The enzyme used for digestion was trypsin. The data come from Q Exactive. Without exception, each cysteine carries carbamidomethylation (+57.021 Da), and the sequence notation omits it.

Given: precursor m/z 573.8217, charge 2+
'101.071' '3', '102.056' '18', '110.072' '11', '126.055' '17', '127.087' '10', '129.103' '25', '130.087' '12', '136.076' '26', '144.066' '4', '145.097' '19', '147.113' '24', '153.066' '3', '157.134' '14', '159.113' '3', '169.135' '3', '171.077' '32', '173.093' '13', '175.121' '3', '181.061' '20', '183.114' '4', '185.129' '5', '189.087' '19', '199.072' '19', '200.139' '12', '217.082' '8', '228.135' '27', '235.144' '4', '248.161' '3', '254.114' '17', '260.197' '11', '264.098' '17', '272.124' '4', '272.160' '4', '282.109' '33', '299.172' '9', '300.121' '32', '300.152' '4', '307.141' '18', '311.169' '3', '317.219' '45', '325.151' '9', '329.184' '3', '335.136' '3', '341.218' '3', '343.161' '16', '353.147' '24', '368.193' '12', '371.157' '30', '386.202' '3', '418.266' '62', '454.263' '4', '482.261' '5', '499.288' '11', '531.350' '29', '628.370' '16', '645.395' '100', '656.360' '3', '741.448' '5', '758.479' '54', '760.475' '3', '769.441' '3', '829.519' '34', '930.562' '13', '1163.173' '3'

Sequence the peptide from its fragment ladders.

The precursor ion at m/z 573.8217 carries charge 2+, so its neutral mass is 1145.629 Da.

For the y series, read from the C-terminus and start from water plus a proton (19.018):
y1 147.113: +128.095 = K
y2 260.197: +113.084 = L/I
y3 317.219: +57.022 = G
y4 418.266: +101.047 = T
y5 531.350: +113.084 = L/I
y6 645.395: +114.045 = N
y7 758.479: +113.084 = L/I
y8 829.519: +71.040 = A
y9 930.562: +101.043 = T
Between the last y ion and the whole peptide (MH+): 216.07 = possibly D + T, or E + S

Reading, N- to C-terminus: {216.07}TALNLTGLK (unresolved stretches are given as masses). Mass does not tell L from I, so L stands for either.

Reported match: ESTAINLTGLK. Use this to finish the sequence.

216.07 = ES (calculated 216.075)
Total: 1145.629 Da calculated, 1145.629 Da from the precursor.

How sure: 0.99
Ion assignments: a(1) = 102.056, y(1)-H2O = 129.103, y(1)-NH3 = 130.087, internal TA-CO = 145.097, y(1) = 147.113, internal AI-CO = 157.134, internal TA = 173.093, internal AI = 185.129, a(2) = 189.087, b(2)-H2O = 199.072, internal IN-CO = 200.139, b(2) = 217.082, internal IN = 228.135, y(2) = 260.197, internal LTG = 272.160, internal AIN = 299.172, b(3)-H2O = 300.121, internal NLT-H2O = 311.169, y(3) = 317.219, internal NLT = 329.184, internal INL = 341.218, b(4)-H2O = 371.157, internal NLTG = 386.202, y(4) = 418.266, y(5) = 531.350, y(6)-NH3 = 628.370, y(6) = 645.395, y(7)-NH3 = 741.448, y(7) = 758.479, y(8) = 829.519, y(9) = 930.562